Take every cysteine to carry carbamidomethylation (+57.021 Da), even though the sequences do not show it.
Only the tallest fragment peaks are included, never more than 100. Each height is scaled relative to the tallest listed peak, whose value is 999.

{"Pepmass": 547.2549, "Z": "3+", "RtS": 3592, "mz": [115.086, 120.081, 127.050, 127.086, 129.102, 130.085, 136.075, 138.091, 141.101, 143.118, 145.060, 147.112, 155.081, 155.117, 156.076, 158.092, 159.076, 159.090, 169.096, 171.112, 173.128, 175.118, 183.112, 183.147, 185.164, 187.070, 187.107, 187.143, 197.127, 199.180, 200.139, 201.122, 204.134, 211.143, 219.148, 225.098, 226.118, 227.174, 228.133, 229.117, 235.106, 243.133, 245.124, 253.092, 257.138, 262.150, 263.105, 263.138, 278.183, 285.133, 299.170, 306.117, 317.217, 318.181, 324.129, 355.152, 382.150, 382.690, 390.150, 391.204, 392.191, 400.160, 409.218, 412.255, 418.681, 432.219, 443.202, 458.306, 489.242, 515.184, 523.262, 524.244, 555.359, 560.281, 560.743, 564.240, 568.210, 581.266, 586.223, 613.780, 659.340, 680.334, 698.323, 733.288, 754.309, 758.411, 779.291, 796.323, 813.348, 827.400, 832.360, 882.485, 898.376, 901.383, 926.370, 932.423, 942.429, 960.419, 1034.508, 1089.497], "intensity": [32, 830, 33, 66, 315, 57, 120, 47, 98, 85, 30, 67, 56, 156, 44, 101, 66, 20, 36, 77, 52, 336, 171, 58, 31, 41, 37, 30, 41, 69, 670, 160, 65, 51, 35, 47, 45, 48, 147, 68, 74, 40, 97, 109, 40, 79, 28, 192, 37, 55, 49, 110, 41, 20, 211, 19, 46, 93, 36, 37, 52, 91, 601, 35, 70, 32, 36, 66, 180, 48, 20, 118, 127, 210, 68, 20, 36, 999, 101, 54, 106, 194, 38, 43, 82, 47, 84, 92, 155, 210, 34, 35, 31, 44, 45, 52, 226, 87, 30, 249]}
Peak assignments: 120.081 = Imm-F, 158.092 = y1-NH3, 159.076 = int AD-CO, 175.118 = y1, 187.070 = int AD, 200.139 = a2, 225.098 = int DH-CO, 228.133 = b2, 235.106 = int FS, 245.124 = y2-NH3, 253.092 = int DH, 257.138 = int HF-CO, 262.150 = y2, 285.133 = int HF, 299.170 = b3, 324.129 = int ADH, 391.204 = y3-H2O, 392.191 = y3-NH3, 400.160 = int DHF, 409.218 = y3, 515.184 = int DHFD, 524.244 = y4, 564.240 = y5-NH3, 581.266 = y5, 613.780 = y10²⁺, 680.334 = y6, 698.323 = b6, 796.323 = b7-NH3, 813.348 = b7, 827.400 = y7, 932.423 = a8, 942.429 = y8, 960.419 = b8, 1089.497 = y9
Peptide call: NLADHFDFVGDFSR
ID confidence: 99%
PTMs: none | Molecular formula: C74H102N20O23 | Calculated mass: 1638.7427 Da | Precursor error: +0.1 ppm | Organism: Phaeodactylum tricornutum

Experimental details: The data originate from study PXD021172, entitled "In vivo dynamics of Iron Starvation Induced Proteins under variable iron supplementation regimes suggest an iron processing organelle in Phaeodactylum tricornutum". Sample: Phaeodactylum tricornutum. Digestion protease: trypsin. For these measurements the instrument was Q Exactive Plus.